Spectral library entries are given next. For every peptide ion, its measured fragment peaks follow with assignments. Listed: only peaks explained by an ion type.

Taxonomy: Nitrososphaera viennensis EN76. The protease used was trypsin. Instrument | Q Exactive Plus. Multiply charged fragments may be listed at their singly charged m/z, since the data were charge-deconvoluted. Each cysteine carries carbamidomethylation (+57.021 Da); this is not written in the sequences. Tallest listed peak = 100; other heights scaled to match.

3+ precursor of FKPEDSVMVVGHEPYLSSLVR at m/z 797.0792
2114.0608; 100.0 <y19>
934.5356; 78.0 <y8>
1257.6589; 47.0 <y11>
276.1701; 44.1 <b2>
1356.7275; 25.6 <y12>
1063.5839; 17.3 <y9>
175.1197; 16.3 <y1>
1887.9595; 14.3 <y17>
342.1291; 12.1 <internal PED>
659.2715; 10.0 <internal PEDSVM>
227.1019; 9.2 <internal PE>
199.1075; 7.0 <internal PE-CO>
1200.6351; 7.0 <y10>
528.2288; 6.4 <internal PEDSV>
429.1602; 5.1 <internal PEDS>
201.1227; 4.1 <internal LS>
561.3359; 4.0 <y5>
259.1428; 3.9 <b2-NH3>
1586.8420; 3.9 <y14>
274.1853; 3.1 <y2>
Probability: 99%

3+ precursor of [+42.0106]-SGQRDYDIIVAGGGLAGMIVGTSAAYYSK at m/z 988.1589
1090.5234; 100.0 <b9>
977.4265; 65.0 <b8>
1347.6569; 64.0 <y13>
947.4479; 58.4 <y9>
1046.5111; 49.7 <y10>
1431.6917; 41.3 <b14>
1189.5819; 33.7 <b10>
864.3503; 33.0 <b7>
1418.7009; 25.1 <y14>
560.2725; 19.7 <y4>
1260.6090; 17.6 <b11>
234.1446; 17.4 <y2>
397.2090; 15.0 <y3>
789.3830; 9.4 <y7>
631.3144; 8.6 <y5>
1161.5939; 6.6 <a10>
545.7649; 5.7 <b9^2>
Probability: 99%

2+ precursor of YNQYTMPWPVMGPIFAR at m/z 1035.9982
1270.6779; 100.0 <y11>
987.5460; 23.6 <y9>
1502.7709; 20.1 <y13>
1401.7083; 12.5 <y12>
406.1733; 11.0 <b3>
278.1143; 5.9 <b2>
791.4258; 3.8 <y7>
1173.6265; 2.2 <y10>
243.1085; 1.9 <internal NQ>
Probability: 99%